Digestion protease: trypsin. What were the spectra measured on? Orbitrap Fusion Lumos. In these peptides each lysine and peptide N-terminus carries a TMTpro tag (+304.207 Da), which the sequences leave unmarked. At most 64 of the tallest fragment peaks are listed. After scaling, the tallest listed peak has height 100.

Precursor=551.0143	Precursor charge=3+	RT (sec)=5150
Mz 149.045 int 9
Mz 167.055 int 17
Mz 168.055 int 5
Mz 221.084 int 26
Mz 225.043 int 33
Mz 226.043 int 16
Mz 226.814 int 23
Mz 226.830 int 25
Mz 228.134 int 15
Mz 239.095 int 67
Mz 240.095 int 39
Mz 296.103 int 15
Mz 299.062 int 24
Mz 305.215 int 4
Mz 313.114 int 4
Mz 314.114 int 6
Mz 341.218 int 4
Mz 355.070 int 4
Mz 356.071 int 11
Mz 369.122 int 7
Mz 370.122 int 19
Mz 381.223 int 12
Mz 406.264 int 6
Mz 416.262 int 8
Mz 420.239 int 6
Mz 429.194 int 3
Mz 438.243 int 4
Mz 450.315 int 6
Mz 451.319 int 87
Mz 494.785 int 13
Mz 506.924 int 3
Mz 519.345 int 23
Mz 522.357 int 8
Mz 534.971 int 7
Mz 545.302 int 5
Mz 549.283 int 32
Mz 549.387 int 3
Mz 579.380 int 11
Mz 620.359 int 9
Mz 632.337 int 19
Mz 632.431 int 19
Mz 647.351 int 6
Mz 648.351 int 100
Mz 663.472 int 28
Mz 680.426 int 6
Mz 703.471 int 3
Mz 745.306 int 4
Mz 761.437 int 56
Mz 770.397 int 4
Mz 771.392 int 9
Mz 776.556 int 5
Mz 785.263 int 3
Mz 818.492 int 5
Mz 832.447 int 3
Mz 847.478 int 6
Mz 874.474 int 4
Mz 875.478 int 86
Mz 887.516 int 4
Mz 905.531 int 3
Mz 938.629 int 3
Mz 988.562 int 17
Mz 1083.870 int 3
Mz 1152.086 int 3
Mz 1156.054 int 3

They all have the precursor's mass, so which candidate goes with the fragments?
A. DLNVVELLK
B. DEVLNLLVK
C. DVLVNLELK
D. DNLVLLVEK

Selected: B, DEVLNLLVK. Count the b and y ions that match: 2 for A, 9 for B, 2 for C and 2 for D.

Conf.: 99%
Assignments:
228.134,int. LN
305.215,whole tag
341.218,int. LNL
420.239,b1
451.319,y1
549.283,b2
620.359,a3
648.351,b3
663.472,y3
761.437,b4
776.556,y4
847.478,a5
875.478,b5
988.562,b6
Probably co-isolated: TLLADSLSELAGR, 3+, precursor 550.65. Ions: y4 416.262, b2 519.345, y5 545.302, y6 632.337, b3 632.431, b4 703.471, b5 818.492, y8 832.447, b6 905.531